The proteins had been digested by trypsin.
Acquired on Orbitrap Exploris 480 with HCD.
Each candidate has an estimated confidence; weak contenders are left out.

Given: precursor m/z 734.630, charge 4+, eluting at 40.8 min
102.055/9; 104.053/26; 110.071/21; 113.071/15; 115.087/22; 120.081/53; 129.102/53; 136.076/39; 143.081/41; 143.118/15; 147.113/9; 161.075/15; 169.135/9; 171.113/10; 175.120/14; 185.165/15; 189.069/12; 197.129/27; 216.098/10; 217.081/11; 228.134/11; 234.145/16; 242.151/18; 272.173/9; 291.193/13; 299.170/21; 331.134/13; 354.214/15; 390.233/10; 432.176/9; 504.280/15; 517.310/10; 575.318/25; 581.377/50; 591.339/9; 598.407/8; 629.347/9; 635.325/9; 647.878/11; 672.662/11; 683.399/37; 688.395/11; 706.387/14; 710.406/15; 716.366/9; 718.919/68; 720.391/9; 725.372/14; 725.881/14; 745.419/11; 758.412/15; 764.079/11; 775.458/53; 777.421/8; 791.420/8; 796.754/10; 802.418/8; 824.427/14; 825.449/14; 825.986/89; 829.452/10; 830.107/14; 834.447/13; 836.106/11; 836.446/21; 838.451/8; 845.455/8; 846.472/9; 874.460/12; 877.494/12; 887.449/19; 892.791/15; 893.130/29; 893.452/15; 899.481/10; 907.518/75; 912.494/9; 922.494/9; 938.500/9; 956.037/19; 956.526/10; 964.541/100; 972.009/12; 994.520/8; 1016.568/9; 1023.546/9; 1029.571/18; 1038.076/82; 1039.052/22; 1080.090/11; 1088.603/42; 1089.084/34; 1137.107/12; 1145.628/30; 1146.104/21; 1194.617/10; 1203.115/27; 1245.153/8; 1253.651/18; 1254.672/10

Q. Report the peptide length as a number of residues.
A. Peptide length = 28 residues.

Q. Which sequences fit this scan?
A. AAVGMTDNTFNYTLAALRLSHIANGVSK, fairly confident

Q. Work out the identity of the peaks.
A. M immonium 104.05, H immonium 110.07, a2 115.09, F immonium 120.08, y1-H2O 129.10, Y immonium 136.08, b2 143.08, int(AV-CO) 143.12, y1 147.11, int(GM-CO) 161.08, int(AV) 171.11, int(GM) 189.07, int(NT) 216.10, int(TD) 217.08, int(AVG) 228.13, y2 234.15, b3 242.15, b4 299.17, y4 390.23, y5 504.28, y15+++ 517.31, y6 575.32, y11++ 591.34, y12++ 647.88, y13++ 683.40, y7 688.40, y14-NH3++ 710.41, y14++ 718.92, y21+++ 764.08, y15++ 775.46, y22+++ 802.42, y8 825.45, y16++ 825.99, y23+++ 836.11, y23+++ M+1 836.45, y17++ 907.52, y9 912.49, y18-NH3++ 956.04, y18++ 964.54, y19-NH3++ 1029.57, y19++ 1038.08, y20-NH3++ 1080.09, y20++ 1088.60, y21-NH3++ 1137.11, y21++ 1145.63, y22-NH3++ 1194.62, y22++ 1203.12, y23-NH3++ 1245.15, y23++ 1253.65

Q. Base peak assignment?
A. The m/z 964.541 peak is y18++, meaning the last 18 residues (NYTLAALRLSHIANGVSK), charge 2+.

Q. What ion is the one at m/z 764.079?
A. m/z 764.079 represents y21+++, namely the last 21 residues (NTFNYTLAALRLSHIANGVSK), charge 3+.

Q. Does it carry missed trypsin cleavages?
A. 1, on the C-terminal side of R18.